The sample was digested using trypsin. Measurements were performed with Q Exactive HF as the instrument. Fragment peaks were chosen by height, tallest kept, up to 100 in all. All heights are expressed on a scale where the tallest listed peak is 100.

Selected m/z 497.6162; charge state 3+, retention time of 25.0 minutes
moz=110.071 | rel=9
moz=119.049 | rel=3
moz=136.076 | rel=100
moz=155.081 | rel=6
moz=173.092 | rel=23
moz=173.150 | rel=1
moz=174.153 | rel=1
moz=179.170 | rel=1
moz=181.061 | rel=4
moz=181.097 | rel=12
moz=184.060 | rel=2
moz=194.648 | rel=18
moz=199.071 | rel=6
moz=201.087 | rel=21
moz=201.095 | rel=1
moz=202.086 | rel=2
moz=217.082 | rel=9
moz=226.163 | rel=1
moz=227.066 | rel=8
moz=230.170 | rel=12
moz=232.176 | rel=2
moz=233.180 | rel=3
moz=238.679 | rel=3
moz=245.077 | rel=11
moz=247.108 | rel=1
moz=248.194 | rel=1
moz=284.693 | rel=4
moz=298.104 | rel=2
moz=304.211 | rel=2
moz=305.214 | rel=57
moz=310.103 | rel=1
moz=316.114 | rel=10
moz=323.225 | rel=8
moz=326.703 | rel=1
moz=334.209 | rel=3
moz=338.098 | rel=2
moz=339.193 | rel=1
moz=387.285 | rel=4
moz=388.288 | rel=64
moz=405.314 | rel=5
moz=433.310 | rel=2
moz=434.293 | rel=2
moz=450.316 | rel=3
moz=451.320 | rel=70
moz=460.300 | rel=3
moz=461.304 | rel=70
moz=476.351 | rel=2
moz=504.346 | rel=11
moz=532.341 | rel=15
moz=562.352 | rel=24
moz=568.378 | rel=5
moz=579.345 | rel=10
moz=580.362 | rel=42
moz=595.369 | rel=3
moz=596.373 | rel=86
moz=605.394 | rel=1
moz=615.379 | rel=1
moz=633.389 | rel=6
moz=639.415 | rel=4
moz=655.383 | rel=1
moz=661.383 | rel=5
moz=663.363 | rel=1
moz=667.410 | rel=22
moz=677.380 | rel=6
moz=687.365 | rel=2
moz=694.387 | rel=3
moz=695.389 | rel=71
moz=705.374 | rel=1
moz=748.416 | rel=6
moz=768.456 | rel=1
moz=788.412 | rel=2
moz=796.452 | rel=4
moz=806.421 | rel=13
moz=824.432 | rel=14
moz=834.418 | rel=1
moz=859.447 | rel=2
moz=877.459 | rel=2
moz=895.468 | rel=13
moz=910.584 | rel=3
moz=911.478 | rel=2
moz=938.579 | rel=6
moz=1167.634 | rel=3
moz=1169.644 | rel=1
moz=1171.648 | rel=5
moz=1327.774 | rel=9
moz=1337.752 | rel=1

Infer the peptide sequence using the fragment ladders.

Neutral mass 1489.827 Da (precursor m/z 497.6162, 3+).

y series (read from the C-terminus; start 19.018, water plus a proton):
y1 451.320: +432.302 = K(+304.21)
y2 580.362: +129.042 = E
y3 695.389: +115.027 = D
y4 824.432: +129.043 = E
y5 895.468: +71.036 = A
y6 1327.774: +432.306 = K(+304.21)
Whole peptide (MH+) minus the last y ion: 163.06 = Y

From a start of one proton (1.007), the b ions read from the N-terminal end:
b2 596.373: +595.366 = a gap, perhaps K(+304.21) + Y
b3 667.410: +71.037 = A
b4 796.452: +129.042 = E
b5 911.478: +115.026 = D
Between the last b ion and the whole peptide (MH+ - H2O): 561.35 = a gap, perhaps E + K(+304.21)

Answer: the peptide is YK(tmtpro)AEDEK(tmtpro), with calculated mass 1489.827 Da.

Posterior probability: 99%
Identified fragments: 136.076 -> imm. Y, 596.373 -> b2, 695.389 -> y3, 451.320 -> y1, 305.214 -> tag ion, 580.362 -> y2, 562.352 -> y2-H2O, 173.092 -> internal-AE-CO, 667.410 -> b3, 201.087 -> internal-AE, 824.432 -> y4, 806.421 -> y4-H2O, 895.468 -> y5, 504.346 -> internal-K(tmtpro)A, 245.077 -> internal-ED, 579.345 -> b2-NH3, 316.114 -> internal-AED, 1327.774 -> y6, 217.082 -> internal-ED-CO, 227.066 -> internal-ED-H2O, 633.389 -> internal-K(tmtpro)AE, 677.380 -> y3-H2O, 748.416 -> internal-K(tmtpro)AED, 568.378 -> a2, 796.452 -> b4, 639.415 -> a3, 334.209 -> b3²⁺, 877.459 -> y5-H2O, 433.310 -> y1-H2O, 298.104 -> internal-AED-H2O, 911.478 -> b5, 476.351 -> internal-K(tmtpro)A-CO, 434.293 -> y1-NH3, 655.383 -> y6-H2O²⁺, 226.163 -> y1²⁺, 339.193 -> y3-H2O²⁺, 768.456 -> a4, 615.379 -> internal-K(tmtpro)AE-H2O